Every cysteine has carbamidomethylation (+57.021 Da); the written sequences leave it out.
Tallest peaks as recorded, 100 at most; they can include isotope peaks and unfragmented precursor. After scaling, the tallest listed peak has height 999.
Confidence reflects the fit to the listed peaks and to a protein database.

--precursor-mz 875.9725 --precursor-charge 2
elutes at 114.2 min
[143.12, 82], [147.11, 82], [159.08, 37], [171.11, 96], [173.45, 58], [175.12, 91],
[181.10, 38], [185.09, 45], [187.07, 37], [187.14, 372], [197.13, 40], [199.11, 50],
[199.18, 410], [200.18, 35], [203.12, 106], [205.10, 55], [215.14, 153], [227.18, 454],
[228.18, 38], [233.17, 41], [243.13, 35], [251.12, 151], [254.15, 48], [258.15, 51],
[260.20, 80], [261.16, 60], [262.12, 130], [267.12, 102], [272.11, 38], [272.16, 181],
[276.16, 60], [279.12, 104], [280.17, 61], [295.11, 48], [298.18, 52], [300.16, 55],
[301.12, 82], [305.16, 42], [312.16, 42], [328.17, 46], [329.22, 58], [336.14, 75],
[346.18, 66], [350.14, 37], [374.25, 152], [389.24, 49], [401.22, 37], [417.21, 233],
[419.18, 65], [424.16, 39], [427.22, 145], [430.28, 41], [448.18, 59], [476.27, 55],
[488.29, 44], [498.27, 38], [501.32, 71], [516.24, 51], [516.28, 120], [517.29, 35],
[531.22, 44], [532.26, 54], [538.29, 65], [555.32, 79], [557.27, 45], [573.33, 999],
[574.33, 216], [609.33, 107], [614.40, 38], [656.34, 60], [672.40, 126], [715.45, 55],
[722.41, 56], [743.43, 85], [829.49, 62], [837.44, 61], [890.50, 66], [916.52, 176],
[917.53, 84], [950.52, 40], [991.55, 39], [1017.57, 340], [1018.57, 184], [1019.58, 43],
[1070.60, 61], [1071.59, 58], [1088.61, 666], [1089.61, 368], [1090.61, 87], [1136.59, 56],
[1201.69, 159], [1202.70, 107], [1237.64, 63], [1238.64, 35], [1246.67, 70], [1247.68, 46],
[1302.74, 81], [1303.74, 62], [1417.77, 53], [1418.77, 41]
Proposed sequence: IIFMGTPTFAVPSLEK (confidence 0.90)
Matched intensity: 50%
Cleavages seen: 13 of 15
Protein match: Methionyl-tRNA formyltransferase (fmt, Q8RDM3)
Protein's organism: Fusobacterium nucleatum
Neutral mass: 1749.930 Da
Fragment assignments:
147.11 y1
276.16 y2
389.24 y3
476.27 y4
573.33 y5
672.40 y6
743.43 y7
890.50 y8
991.55 y9
1088.61 y10
1246.67 y12
227.18 b2
374.25 b3
258.15 y2-H2O
555.32 y5-H2O
1070.60 y10-H2O
199.18 a2
280.17 internal PSL-H2O
298.18 internal PSL
300.16 internal TPT
328.17 internal PTF-H2O
336.14 internal FMG
346.18 internal PTF
417.21 internal PTFA
427.22 internal PSLE
516.28 internal PTFAV
200.18 a2 iso1
228.18 b2 iso1
517.29 internal PTFAV iso1
574.33 y5 iso1
1071.59 y10-H2O iso1
1089.61 y10 iso1
1090.61 y10 iso2
1247.68 y12 iso1
Probable co-eluting peptide: TIGLETGELDIAYDIK, 2+, precursor 875.96. Ions: b2 215.14, y2 260.20, b3 272.16, y4 538.29, y5 609.33, y6 722.41, y7 837.44, y8 950.52, y10 1136.59, y11 1237.64

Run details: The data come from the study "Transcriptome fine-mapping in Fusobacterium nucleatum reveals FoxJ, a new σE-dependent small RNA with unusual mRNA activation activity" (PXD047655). Organism: Fusobacterium nucleatum subsp. nucleatum ATCC 23726. Sample conditions: strain: ATCC 23726; material: cells; genome: NZ_CP028109.1. Proteolysis: trypsin. Tandem mass spectra were obtained on Orbitrap Fusion by means of HCD fragmentation.